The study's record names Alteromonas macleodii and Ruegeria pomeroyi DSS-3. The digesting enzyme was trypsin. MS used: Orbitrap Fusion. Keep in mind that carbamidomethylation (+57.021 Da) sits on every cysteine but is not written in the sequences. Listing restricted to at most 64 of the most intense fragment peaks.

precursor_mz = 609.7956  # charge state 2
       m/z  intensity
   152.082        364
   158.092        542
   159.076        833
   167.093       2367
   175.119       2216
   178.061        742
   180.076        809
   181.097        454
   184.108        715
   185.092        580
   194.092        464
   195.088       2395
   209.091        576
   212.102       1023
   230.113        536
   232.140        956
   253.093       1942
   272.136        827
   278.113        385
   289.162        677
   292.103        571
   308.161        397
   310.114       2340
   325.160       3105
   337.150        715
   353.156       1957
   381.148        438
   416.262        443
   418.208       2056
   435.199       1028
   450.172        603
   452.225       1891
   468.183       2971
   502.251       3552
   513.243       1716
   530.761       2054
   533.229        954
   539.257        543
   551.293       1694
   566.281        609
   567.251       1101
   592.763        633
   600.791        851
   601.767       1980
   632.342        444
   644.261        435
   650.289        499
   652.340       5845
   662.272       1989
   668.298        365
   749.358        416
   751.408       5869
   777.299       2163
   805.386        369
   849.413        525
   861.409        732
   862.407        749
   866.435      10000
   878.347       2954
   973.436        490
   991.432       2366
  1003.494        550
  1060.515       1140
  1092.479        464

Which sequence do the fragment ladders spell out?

The precursor sits at m/z 609.7956 with charge 2+, so the neutral mass is 1217.577 Da.

y ions read from the C-terminal end; the starting point is water plus a proton (19.018):
y1 175.119: +156.101 = R
y2 289.162: +114.043 = N
y3 452.225: +163.063 = Y
y4 551.293: +99.068 = V
y5 652.340: +101.047 = T
y6 751.408: +99.068 = V
y7 866.435: +115.027 = D
y8 1003.494: +137.059 = H
y9 1060.515: +57.021 = G
End of the y ladder to MH+: 158.07 = maybe A + S, or G + T; order not shown

Stepping through the b ions from the N-terminus, beginning from a proton (1.007):
b2 159.076: +158.069 = maybe A + S, or G + T; order not shown
b4 353.156: +194.080 = maybe G + H; order not shown
b5 468.183: +115.027 = D
b6 567.251: +99.068 = V
b7 668.298: +101.047 = T

These steps get as far as {158.069}GHDVTVYNR, leaving the gaps open.

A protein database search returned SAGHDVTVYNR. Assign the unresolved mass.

158.069 = SA (calculated 158.069)
Peptide mass: 1217.579 Da (calculated).

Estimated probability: 0.99
Fragment ions:
m/z 175.119: y1 +R
m/z 289.162: y2 +N
m/z 452.225: y3 +Y
m/z 551.293: y4 +V
m/z 652.340: y5 +T
m/z 751.408: y6 +V
m/z 866.435: y7 +D
m/z 1003.494: y8 +H
m/z 502.251: y8(2+)
m/z 1060.515: y9 +G
m/z 530.761: y9(2+)
m/z 566.281: y10(2+) +A
m/z 159.076: b2 +SA
m/z 353.156: b4 +GH
m/z 468.183: b5 +D
m/z 567.251: b6 +V
m/z 668.298: b7 +T
m/z 158.092: y1-17
m/z 272.136: y2-17
m/z 435.199: y3-17
m/z 849.413: y7-17
m/z 450.172: b5-18
m/z 650.289: b7-18
m/z 749.358: b8-18
m/z 325.160: a4
m/z 539.257: a6
m/z 600.791: p-18(2+)
m/z 167.093: int. GH-28
m/z 195.088: int. GH
m/z 253.093: int. HD
m/z 278.113: int. YN
m/z 310.114: int. GHD
Likely also present: QTLTDEDGEGR/2 at m/z 610.77, with b2 230.113, y2 232.140, y5 533.229, y6 662.272, y7 777.299, y8 878.347, y9 991.432, y10 1092.479